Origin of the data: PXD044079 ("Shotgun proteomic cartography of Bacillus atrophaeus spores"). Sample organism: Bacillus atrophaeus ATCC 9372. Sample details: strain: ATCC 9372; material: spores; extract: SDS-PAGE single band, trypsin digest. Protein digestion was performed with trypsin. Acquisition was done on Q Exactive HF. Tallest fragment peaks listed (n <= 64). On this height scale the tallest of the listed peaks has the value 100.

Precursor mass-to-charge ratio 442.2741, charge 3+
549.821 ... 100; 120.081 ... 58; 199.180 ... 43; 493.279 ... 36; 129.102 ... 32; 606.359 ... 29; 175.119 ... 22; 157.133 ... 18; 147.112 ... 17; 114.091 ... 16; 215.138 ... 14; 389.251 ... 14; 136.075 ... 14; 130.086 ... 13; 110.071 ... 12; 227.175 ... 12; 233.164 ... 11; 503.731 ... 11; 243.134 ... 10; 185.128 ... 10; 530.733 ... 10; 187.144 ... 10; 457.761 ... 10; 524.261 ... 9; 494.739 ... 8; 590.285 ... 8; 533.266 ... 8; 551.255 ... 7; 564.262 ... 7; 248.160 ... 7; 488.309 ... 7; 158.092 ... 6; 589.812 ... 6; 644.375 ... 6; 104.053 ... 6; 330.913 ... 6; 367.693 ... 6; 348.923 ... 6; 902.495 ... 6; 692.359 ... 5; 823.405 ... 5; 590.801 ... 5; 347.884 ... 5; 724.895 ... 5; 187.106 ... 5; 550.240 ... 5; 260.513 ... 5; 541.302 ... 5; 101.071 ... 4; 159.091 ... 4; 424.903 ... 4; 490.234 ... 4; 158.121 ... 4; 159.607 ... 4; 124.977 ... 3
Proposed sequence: LLIANRGEIAVR (confidence 0.99)
Modifications: none; Elemental formula: C58H105N19O16; Precursor error: +1.4 ppm; Backbone bonds with an ion: 6 of 11; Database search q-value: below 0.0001; Protein: Biotin carboxylase (BATR1942_10485, A0ABN3ZAQ7); Location: 5-16; Protein's organism: Bacillus atrophaeus
Annotated peaks: 175.12 -> y1, 644.38 -> y6, 457.76 -> y8++, 493.28 -> y9++, 549.82 -> y10++, 606.36 -> y11++, 227.18 -> b2, 158.09 -> y1-NH3, 541.30 -> y10-NH3++, 199.18 -> a2